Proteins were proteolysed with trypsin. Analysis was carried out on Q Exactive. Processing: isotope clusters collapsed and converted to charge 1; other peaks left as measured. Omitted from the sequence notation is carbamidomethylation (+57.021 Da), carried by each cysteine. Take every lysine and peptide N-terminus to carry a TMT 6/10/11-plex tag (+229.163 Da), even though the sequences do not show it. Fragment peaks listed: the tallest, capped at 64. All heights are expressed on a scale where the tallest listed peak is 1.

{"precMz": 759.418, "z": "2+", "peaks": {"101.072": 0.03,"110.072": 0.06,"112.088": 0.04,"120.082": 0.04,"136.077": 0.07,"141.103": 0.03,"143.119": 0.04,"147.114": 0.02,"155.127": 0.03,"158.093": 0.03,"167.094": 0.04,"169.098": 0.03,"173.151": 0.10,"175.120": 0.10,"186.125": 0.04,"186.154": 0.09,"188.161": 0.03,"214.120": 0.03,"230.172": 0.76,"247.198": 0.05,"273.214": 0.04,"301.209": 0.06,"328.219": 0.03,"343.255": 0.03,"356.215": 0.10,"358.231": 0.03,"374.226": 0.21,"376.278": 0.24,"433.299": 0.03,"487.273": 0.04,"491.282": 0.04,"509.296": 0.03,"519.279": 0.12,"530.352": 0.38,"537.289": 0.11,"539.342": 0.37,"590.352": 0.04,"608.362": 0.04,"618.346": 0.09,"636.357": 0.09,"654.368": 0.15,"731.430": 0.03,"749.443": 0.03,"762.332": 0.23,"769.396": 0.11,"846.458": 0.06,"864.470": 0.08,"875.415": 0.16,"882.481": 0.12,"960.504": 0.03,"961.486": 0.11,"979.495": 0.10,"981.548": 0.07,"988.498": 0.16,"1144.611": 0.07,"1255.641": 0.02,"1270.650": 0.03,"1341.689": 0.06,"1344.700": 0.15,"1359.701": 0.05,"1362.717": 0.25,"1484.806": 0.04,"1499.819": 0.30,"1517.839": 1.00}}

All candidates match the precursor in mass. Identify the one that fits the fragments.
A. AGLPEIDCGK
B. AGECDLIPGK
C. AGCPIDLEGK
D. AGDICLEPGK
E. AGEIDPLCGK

B
b and y ions matched: 4 for A, 9 for B, 4 for C, 6 for D and 5 for E.

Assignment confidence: 90%
Fragment matches: 376.28 -> y1; 433.30 -> y2; 530.35 -> y3; 301.21 -> b1; 358.23 -> b2; 487.27 -> b3; 762.33 -> b5; 875.42 -> b6; 988.50 -> b7; 273.21 -> a1; 960.50 -> a7; 1517.84 -> p; 230.17 -> whole tag